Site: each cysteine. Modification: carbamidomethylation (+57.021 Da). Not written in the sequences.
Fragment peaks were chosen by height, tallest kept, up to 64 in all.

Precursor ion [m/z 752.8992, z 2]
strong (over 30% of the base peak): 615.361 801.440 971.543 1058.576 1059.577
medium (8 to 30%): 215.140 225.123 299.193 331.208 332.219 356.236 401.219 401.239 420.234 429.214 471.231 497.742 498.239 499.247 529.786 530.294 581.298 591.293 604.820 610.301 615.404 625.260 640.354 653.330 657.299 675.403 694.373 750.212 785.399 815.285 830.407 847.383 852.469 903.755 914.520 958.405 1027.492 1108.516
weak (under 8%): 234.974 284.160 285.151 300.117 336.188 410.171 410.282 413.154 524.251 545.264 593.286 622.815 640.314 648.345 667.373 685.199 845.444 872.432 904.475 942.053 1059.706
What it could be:
  EIGFSGLWNGLGVR [0.90]
PTMs: none | Chemical formula: C69H105N19O19 | Calculated mass: 1503.7834 Da | Backbone bonds with an ion: 6 of 13 | From protein: Probable mitochondrial phosphate carrier protein (SPBC1703.13c, Q9P7V8) | Position in protein: 269-282 | Measured neutral mass: 1503.784 Da | Residues whose order the peaks leave open: E1-F4, N9-L11, G12-R14
Matched peaks:
215.14	a2
225.12	b2-H2O
331.21	y3
401.22	y7++
429.21	b4-H2O
529.79	y10++
615.36	y6
801.44	y7
872.43	b8-H2O
914.52	y8
971.54	y9
1058.58	y10

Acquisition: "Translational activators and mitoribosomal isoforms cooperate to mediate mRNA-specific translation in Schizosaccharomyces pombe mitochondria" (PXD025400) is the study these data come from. The sample was sourced from Schizosaccharomyces pombe 927. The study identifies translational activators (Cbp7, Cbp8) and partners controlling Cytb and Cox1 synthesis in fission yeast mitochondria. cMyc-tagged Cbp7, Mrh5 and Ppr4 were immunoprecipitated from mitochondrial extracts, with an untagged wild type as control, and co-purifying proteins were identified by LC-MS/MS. Conditions of this sample: material: mitochondria; extract: anti-cMyc immunoprecipitate. Peptides were generated by digestion with trypsin. Instrument used: timsTOF Pro.